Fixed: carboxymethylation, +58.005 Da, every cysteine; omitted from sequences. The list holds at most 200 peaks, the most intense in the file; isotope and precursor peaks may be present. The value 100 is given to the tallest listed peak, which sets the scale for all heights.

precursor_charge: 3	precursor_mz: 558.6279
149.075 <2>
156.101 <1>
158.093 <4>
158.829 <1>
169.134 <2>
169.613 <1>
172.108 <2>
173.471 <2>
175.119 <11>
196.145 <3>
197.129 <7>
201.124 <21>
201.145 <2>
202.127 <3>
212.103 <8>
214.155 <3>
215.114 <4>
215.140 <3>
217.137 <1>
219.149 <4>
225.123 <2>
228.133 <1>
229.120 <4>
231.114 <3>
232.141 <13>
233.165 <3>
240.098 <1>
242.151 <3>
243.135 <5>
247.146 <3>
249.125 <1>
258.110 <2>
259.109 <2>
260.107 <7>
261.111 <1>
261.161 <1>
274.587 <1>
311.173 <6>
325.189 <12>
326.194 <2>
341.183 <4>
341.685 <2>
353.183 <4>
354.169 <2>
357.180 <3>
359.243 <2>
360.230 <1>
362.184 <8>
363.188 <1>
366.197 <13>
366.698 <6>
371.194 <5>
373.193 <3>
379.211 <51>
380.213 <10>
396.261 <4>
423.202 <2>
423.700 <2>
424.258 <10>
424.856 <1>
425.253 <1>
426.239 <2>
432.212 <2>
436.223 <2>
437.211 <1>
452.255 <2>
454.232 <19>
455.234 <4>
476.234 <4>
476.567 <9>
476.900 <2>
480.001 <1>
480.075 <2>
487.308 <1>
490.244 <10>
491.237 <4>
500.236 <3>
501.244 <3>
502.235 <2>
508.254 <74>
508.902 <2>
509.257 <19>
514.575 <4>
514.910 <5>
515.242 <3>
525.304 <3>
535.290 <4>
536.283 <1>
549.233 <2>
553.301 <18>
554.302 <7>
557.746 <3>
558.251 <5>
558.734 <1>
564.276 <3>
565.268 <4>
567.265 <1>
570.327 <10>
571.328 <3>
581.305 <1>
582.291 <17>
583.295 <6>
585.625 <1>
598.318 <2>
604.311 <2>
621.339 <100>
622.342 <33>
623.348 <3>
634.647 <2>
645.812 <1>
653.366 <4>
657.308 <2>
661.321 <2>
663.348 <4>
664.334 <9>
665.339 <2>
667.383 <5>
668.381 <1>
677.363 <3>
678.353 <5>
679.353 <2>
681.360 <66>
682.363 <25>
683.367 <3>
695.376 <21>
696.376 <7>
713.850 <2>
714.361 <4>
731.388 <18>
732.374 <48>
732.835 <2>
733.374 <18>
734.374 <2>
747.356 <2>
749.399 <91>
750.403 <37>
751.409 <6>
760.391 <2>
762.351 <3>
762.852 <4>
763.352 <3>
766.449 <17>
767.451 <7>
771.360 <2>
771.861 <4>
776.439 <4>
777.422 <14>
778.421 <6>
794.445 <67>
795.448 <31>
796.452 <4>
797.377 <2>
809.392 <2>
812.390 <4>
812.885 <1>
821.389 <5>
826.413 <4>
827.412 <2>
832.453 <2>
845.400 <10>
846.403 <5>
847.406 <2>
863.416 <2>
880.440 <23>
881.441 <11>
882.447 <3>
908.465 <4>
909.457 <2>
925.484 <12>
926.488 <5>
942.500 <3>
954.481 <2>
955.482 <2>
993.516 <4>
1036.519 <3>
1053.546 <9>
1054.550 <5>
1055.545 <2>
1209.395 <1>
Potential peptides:
- VPNLEQLMQLEFGR | 95%
Chemical formula: C74H120N20O22S; Calculated mass: 1672.8607 Da; Precursor error: +0.7 ppm; Matched intensity: 81%; Cleavages seen: 12 of 13; Measured neutral mass: 1672.862 Da
Fragment matches: y1 at 175.119; y2 at 232.141; y3 at 379.211; y4 at 508.254; y5 at 621.339; y6 at 749.399; y7 at 880.440; y8 at 993.516; b2 at 197.129; b3 at 311.173; b4 at 424.258; b5 at 553.301; b6 at 681.360; b7 at 794.445; b8 at 925.484; b9 at 1053.546; y1-NH3 at 158.093; y2-NH3 at 215.114; y3-NH3 at 362.184; y4-H2O at 490.244; y5-NH3 at 604.311; y6-H2O at 731.388; y6-NH3 at 732.374; y6-H2O²⁺ at 366.197; y7-NH3 at 863.416; y7-NH3²⁺ at 432.212; b5-H2O at 535.290; b6-H2O at 663.348; b6-NH3 at 664.334; b7-H2O at 776.439; b7-NH3 at 777.422; b8-NH3 at 908.465; b9-NH3 at 1036.519; a2 at 169.134; a4 at 396.261; a5 at 525.304; a6 at 653.366; a7 at 766.449; int PN at 212.103; int QL-CO at 214.155; int LE-CO at 215.140; int LE-H2O at 225.123; int NL at 228.133; int EQ-H2O at 240.098; int QL at 242.151; int LE at 243.135; int EQ at 258.110; int MQ at 260.107; int PNL at 325.189; int LEQ-H2O at 353.183; int NLE at 357.180; int LEQ at 371.194; int QLM at 373.193; int PNLE at 454.232; int EQLM at 502.235; int PNLEQ at 582.291; int PNLEQL at 695.376; int MQ iso1 at 261.111; int PNL iso1 at 326.194; y3-NH3 iso1 at 363.188; y6-H2O²⁺ iso1 at 366.698; y3 iso1 at 380.213; int PNLE iso1 at 455.234; y4 iso1 at 509.257; b5 iso1 at 554.302; int PNLEQ iso1 at 583.295; y5 iso1 at 622.342; y5 iso2 at 623.348; b6-NH3 iso1 at 665.339; b6 iso1 at 682.363; b6 iso2 at 683.367; int PNLEQL iso1 at 696.376; y6-NH3 iso1 at 733.374; y6-NH3 iso2 at 734.374; y6 iso1 at 750.403; y6 iso2 at 751.409; a7 iso1 at 767.451; b7-NH3 iso1 at 778.421; b7 iso1 at 795.448; b7 iso2 at 796.452; y7 iso1 at 881.441; y7 iso2 at 882.447; b8 iso1 at 926.488; b9 iso1 at 1054.550; b9 iso2 at 1055.545

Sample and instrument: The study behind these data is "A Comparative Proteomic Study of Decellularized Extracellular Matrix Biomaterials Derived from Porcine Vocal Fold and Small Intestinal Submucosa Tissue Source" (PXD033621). Species sampled: Sus scrofa. Experimental condition: material: vocal fold; treatment: decellularized. The digest was prepared with trypsin. What were the spectra measured on? Orbitrap Fusion.